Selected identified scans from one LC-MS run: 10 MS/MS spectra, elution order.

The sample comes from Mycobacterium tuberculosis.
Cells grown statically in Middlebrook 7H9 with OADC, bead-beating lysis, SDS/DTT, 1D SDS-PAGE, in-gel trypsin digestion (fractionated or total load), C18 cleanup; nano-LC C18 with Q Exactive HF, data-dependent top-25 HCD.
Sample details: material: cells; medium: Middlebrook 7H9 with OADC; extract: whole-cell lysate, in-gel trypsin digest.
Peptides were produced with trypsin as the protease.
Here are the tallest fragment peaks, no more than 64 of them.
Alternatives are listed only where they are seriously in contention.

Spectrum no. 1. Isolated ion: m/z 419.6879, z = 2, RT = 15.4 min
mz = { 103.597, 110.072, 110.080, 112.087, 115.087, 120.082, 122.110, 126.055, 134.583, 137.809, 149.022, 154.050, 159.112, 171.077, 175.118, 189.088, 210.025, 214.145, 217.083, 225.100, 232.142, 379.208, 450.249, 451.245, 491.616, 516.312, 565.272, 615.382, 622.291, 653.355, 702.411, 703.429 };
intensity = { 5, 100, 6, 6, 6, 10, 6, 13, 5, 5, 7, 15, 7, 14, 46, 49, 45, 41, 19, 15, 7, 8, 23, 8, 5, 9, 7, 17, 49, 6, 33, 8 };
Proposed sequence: SEGDAFGR
ID confidence: 99%
Formula: C34H51N11O14; Precursor mass error: -0.5 ppm; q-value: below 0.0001
Marked peaks: y1 175.118, y2 232.142, y3 379.208, y4 450.249, y5 565.272, y6 622.291, b2 217.083, a2 189.088, R-NH3 immonium 112.087, F immonium 120.082

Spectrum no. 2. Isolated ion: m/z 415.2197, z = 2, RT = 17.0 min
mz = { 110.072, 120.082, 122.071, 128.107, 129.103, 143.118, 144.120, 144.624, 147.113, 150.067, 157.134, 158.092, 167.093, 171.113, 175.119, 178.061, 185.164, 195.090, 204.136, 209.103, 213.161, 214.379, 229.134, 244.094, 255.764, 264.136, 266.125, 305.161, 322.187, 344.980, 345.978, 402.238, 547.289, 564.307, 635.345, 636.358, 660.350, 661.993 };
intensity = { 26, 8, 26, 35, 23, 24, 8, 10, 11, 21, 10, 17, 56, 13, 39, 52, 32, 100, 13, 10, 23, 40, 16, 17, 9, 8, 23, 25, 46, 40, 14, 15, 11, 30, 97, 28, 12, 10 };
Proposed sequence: GHAIEFR
ID confidence: 98%
Formula: C37H56N12O10; Precursor mass error: +0.7 ppm; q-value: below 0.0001
Marked peaks: y1 175.119, y2 322.187, y4 564.307, y5 635.345, b2 195.090, b3 266.125, y1-NH3 158.092, y2-NH3 305.161, y4-NH3 547.289, a2 167.093, internal-HA 209.103, H immonium 110.072, F immonium 120.082

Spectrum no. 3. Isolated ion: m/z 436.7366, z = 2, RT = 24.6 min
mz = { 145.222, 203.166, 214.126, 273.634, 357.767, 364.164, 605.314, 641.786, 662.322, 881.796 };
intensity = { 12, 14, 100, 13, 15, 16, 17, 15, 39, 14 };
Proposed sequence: IPGGALC[Carbamidomethyl]GK
ID confidence: 90%
Formula: C37H65N11O11S; Precursor mass error: +0.1 ppm; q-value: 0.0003
Marked peaks: y3 364.164, y6 605.314, y7 662.322

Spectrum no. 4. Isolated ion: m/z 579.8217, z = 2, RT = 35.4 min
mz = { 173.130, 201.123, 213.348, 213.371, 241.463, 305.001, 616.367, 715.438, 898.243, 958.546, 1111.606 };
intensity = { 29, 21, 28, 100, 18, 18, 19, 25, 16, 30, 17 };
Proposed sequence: VTDGAVADIVAK
ID confidence: 90%
Formula: C50H87N13O18; Precursor mass error: -0.3 ppm; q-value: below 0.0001
Marked peaks: y6 616.367, y7 715.438, b2 201.123, a2 173.130

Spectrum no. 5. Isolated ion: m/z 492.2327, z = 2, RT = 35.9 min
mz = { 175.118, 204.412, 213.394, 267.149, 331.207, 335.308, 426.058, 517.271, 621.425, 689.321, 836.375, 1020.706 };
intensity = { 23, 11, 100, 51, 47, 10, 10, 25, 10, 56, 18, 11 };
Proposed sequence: FFGDADGVR
ID confidence: 99%
Formula: C44H62N12O14; Precursor mass error: +0.0 ppm; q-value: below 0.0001
Marked peaks: y1 175.118, y3 331.207, y5 517.271, y7 689.321, y8 836.375, a2 267.149

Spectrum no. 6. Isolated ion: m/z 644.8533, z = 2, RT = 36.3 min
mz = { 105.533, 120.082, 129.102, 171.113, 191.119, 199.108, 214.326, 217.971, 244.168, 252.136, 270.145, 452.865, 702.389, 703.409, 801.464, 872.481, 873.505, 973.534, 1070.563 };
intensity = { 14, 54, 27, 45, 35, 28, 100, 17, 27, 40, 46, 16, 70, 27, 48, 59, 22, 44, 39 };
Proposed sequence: AFPTAVTQAVQR
ID confidence: 90%
Formula: C57H93N17O17; Precursor mass error: -1.2 ppm; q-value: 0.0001
Marked peaks: y6 702.389, y7 801.464, y8 872.481, y9 973.534, a2 191.119, internal-AV 171.113, internal-PT 199.108, internal-PTA-H2O 252.136, internal-PTA 270.145, F immonium 120.082

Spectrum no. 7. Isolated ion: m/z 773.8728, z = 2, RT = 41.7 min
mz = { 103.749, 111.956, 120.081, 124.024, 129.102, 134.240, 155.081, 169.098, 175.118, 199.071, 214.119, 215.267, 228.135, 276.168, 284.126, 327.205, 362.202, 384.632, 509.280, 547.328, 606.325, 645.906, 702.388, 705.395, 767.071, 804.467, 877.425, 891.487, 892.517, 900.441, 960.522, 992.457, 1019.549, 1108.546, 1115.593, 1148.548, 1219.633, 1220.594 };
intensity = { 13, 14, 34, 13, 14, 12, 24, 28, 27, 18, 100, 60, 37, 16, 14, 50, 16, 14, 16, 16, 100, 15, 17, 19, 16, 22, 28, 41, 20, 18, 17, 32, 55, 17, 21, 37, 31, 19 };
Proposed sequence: DTGPALDGDVPFSQK
ID confidence: 90%
Formula: C67H103N17O25; Precursor mass error: -0.0 ppm; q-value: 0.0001
Marked peaks: y3 362.202, y4 509.280, y5 606.325, y6 705.395, y8 877.425, y9 992.457, y1-H2O 129.102, b2-H2O 199.071, F immonium 120.081
Likely co-fragmented peptide: VNLAEQSSGLSAITR/2 at m/z 773.41, with y1 175.118, b2 214.119, y2 276.168, b3 327.205, y9 891.487, y10 1019.549, y12 1219.633

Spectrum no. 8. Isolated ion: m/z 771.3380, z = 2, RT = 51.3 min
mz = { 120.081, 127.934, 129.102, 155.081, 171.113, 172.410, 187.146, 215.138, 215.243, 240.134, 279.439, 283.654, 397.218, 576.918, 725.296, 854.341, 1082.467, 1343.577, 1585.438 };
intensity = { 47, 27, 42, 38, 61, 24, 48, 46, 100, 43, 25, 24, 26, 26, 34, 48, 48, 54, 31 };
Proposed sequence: TPGGFDIEFGC[Carbamidomethyl]EGR
ID confidence: 90%
Formula: C66H96N18O23S; Precursor mass error: -0.1 ppm; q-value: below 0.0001
Marked peaks: y6 725.296, y7 854.341, y9 1082.467, y12 1343.577, a2 171.113, F immonium 120.081

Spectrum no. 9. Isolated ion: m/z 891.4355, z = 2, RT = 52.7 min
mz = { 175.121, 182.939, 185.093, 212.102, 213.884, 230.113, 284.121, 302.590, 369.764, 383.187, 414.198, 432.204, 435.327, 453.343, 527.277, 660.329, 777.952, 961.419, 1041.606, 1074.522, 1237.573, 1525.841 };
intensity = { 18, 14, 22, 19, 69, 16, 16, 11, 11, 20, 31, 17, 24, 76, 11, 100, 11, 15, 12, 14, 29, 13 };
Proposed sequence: TTQTIYIDADPGEVMK
ID confidence: 90%
Formula: C77H124N18O28S; Precursor mass error: +0.6 ppm; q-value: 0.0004
Marked peaks: y6 660.329, y9 961.419, y10 1074.522, y11 1237.573, b4 432.204, b2-H2O 185.093, b4-H2O 414.198, b5-H2O 527.277, internal-TQ-H2O 212.102, internal-TQ 230.113, internal-ADP 284.121, internal-PGEV 383.187

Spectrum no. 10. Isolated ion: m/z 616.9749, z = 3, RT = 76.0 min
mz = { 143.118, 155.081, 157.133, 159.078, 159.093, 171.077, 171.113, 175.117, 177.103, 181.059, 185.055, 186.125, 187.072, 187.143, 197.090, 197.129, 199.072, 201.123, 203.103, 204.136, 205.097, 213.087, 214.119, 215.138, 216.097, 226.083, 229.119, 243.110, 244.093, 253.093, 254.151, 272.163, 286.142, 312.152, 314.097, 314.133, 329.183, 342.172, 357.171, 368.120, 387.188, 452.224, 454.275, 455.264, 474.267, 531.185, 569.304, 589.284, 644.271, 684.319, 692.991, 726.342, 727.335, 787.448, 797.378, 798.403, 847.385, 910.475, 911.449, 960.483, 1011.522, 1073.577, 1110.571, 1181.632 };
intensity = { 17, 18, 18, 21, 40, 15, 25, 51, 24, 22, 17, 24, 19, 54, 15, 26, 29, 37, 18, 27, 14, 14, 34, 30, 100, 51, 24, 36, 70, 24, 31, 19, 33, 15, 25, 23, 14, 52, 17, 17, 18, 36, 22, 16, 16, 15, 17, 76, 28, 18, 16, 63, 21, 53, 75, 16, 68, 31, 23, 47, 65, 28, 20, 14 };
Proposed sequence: NEIGFSQLLYDDHIGK
ID confidence: 99%
Formula: C83H125N21O27; Precursor mass error: -1.4 ppm; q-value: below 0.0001
Marked peaks: y2 204.136, y4 454.275, y5 569.304, y6 684.319, y7 847.385, y8 960.483, y9 1073.577, b2 244.093, b3 357.171, y2-H2O 186.125, b2-H2O 226.083, a2 216.097, a3 329.183, internal-DDH 368.120, internal-YDDH 531.185
Likely co-fragmented peptide: VNQIGTLTETLDAVTLAHHGGYR/4 at m/z 617.32, with y1 175.117, b2 214.119, y4 452.224, b4 455.264, y5 589.284, y6 726.342, y7 797.378